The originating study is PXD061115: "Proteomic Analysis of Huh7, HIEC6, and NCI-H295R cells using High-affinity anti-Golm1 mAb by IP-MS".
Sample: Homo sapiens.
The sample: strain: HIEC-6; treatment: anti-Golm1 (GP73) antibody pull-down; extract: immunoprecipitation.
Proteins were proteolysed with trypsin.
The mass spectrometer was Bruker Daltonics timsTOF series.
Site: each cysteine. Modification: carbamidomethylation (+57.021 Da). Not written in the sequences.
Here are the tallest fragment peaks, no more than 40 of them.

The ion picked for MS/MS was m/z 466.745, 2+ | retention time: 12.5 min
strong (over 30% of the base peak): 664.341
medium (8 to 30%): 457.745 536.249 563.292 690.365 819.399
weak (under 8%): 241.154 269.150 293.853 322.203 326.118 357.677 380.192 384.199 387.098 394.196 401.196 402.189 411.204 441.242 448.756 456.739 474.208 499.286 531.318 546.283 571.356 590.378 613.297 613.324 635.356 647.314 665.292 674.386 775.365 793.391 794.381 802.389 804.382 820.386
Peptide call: [+26.0157]-IETMREK [more likely than not]
Neutral mass: 931.475 Da
Fragment ions:
- 241.154: a2
- 269.150: b2
- 457.745: p-H2O++
- 563.292: y4
- 647.314: y5-NH3
- 664.341: y5
- 775.365: y6-H2O
- 793.391: y6